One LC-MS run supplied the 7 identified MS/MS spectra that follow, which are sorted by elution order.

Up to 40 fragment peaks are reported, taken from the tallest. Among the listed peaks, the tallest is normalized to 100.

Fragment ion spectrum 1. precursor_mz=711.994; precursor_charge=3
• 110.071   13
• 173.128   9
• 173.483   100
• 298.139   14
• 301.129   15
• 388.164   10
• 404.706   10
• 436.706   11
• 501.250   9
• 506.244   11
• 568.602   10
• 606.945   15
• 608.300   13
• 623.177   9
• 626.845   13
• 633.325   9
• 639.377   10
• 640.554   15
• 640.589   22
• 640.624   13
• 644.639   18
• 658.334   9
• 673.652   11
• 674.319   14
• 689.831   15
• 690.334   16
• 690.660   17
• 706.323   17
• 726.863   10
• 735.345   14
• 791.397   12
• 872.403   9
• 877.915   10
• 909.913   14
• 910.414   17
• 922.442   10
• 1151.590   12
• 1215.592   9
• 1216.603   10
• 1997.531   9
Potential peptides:
1. DSIDSTHYPVFHQM(+15.99)EGVR - 90%
Mods: oxidation on M14 | Theoretical neutral mass: 2132.9586 Da | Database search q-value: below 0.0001
Matched peaks: y16+++ 644.64, y15++ iso1 910.41, precursor-NH3+++ 706.32, precursor-CH4SO+++ 690.66, y11++ iso1 690.33, y11++ 689.83, y15+++ 606.95, y6 735.35, b3-H2O 298.14, y15++ 909.91, y10++ 608.30, immonium H 110.07, y10-CH4SO 1151.59, y7++ 436.71, y17+++ 673.65, y15-CH4SO++ 877.92, y10 iso1 1216.60, y7-CH4SO++ 404.71, y10 1215.59, y7 872.40
Probable co-eluting peptide: LC(+57.02)NIMSASSANVR, 2+, precursor 711.85. Ions: b3 388.16, b4 501.25, y8 791.40, y9 922.44

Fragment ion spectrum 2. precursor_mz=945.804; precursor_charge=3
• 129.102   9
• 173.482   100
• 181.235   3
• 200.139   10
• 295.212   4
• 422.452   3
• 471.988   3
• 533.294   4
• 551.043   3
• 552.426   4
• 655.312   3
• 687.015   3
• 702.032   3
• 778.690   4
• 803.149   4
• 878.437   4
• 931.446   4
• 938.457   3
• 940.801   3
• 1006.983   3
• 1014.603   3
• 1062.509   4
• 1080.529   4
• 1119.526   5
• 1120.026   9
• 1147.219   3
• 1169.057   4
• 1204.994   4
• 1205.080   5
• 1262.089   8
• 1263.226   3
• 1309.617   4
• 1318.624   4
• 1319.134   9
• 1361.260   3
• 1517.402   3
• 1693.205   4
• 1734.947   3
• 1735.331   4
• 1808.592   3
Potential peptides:
1. AKLDAVDTNQNTALHYAAGYGQAESVK - 90%
Mods: none | Theoretical neutral mass: 2834.3835 Da | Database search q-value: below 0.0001
Matched peaks: b2 200.14, y25++ iso1 1319.13, y21++ iso1 1120.03, y1-H2O 129.10, y24++ 1262.09, y21++ 1119.53, y22++ 1169.06, y5 533.29, y25-H2O++ 1309.62, b16++ 878.44, y11-H2O 1062.51, b3-H2O 295.21, y11 1080.53, y25++ 1318.62, y9 938.46

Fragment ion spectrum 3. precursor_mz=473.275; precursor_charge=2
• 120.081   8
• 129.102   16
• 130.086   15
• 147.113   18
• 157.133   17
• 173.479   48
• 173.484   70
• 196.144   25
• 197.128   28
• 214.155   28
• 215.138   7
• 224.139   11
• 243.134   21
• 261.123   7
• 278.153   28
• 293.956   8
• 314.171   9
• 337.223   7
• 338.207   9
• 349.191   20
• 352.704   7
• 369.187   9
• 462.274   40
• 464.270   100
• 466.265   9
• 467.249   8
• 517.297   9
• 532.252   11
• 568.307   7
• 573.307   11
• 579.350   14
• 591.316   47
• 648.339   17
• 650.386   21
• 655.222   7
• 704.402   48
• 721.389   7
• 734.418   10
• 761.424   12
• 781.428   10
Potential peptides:
1. QIIELAMK - 99%
Mods: none | Theoretical neutral mass: 944.5365 Da | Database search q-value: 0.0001
Matched peaks: precursor-H2O++ 464.27, y6 704.40, y5 591.32, y4 462.27, a2 214.16, y2 278.15, b6-H2O 650.39, internal IE 243.13, y3 349.19, y1 147.11, y1-H2O 129.10, y1-NH3 130.09, b5-H2O 579.35, y5-H2O 573.31, b2-H2O 224.14, b7-H2O 781.43, internal ELA 314.17, b3-NH3 338.21, b4-H2O 466.27, b4-NH3 467.25, y2-NH3 261.12, internal IE-CO 215.14, y6++ 352.70, b3-H2O 337.22

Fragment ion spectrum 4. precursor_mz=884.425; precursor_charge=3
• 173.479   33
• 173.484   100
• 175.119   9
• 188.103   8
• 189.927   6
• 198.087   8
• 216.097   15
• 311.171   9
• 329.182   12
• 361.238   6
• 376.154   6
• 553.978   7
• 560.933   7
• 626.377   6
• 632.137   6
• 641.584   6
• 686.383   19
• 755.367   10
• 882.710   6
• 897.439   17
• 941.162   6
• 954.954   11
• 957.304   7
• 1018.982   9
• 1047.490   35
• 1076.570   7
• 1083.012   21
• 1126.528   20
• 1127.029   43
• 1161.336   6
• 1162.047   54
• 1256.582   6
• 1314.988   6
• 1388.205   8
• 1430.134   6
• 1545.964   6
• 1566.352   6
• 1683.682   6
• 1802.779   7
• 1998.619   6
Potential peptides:
1. NTIASAGQDGQVFVFSERPGGGWDR - 90%
Mods: none | Theoretical neutral mass: 2650.2524 Da | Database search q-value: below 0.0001
Matched peaks: y22++ 1162.05, y21++ iso1 1127.03, y19++ 1047.49, y20++ 1083.01, y21++ 1126.53, y16++ 897.44, b2 216.10, b3 329.18, y17++ 954.95, y13++ 755.37, b3-H2O 311.17, y18++ 1018.98, y1 175.12, a2 188.10, b2-H2O 198.09

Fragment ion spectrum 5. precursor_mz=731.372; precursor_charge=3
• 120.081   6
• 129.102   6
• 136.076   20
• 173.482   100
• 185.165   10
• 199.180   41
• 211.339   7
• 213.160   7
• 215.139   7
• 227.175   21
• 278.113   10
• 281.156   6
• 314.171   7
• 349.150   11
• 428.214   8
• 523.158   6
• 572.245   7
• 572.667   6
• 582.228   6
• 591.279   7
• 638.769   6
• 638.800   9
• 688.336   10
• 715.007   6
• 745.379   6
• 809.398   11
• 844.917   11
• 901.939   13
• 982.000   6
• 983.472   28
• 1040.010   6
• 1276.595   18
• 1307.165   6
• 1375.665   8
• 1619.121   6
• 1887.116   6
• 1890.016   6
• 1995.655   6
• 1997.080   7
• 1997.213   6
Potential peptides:
1. LLYNAEIVGEDTIQHWYK - 90%
Mods: none | Theoretical neutral mass: 2191.0950 Da | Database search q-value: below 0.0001
Matched peaks: a2 199.18, y16++ 983.47, b2 227.18, immonium Y 136.08, y10 1276.60, y15++ 901.94, y14++ 844.92, y13++ 809.40, internal YNA 349.15, internal YN 278.11, internal IV-CO 185.17, y11++ 688.34, y10++ 638.80, internal NAEI 428.21, y11 1375.67, internal IV 213.16, internal AEI 314.17, internal TI 215.14, y17++ 1040.01, y1-H2O 129.10

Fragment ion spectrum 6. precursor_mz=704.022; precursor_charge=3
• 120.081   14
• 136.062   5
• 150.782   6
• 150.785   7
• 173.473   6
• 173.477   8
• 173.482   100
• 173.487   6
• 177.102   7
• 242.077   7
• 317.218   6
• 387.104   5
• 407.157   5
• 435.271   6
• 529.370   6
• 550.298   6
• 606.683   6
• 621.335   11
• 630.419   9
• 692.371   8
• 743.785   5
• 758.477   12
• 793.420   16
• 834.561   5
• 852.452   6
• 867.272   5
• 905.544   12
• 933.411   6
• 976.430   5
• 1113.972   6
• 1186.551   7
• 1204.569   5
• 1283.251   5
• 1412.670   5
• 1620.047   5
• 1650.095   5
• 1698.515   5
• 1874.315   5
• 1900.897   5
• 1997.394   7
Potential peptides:
1. GFFEVTHDISALTAADFLR - 90%
Mods: none | Theoretical neutral mass: 2109.0531 Da | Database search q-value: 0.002
Matched peaks: y7 793.42, immonium F 120.08, y5 621.34, y6 692.37, b11-H2O 1186.55, a2 177.10, y4 550.30, y3 435.27, b8 933.41, b11 1204.57

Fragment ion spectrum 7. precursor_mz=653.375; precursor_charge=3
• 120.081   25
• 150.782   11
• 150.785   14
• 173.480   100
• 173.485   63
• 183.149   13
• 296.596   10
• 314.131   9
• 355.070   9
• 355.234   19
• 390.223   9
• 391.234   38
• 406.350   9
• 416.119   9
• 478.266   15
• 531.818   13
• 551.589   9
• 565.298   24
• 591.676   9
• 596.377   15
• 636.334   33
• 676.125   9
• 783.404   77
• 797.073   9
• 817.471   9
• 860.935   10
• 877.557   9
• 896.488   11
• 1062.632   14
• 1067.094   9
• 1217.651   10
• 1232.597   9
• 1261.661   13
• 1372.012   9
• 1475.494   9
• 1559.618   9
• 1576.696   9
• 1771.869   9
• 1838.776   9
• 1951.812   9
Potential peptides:
1. IGLALQPIANALFASSPFK - 99%
Mods: none | Theoretical neutral mass: 1957.1037 Da | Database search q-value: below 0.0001
Matched peaks: y7 783.40, y3 391.23, y6 636.33, immonium F 120.08, y5 565.30, b4 355.23, b6 596.38, y4 478.27, b11 1062.63, y8 896.49, b9 877.56

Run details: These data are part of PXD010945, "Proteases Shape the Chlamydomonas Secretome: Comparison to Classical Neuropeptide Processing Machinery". Source organism: Chlamydomonas reinhardtii. Experimental condition: material: soluble secretome of mating gametes; extract: SDS-PAGE gel slice, tryptic digest. Proteolysis was carried out with trypsin. Setup: Orbitrap Fusion, HCD.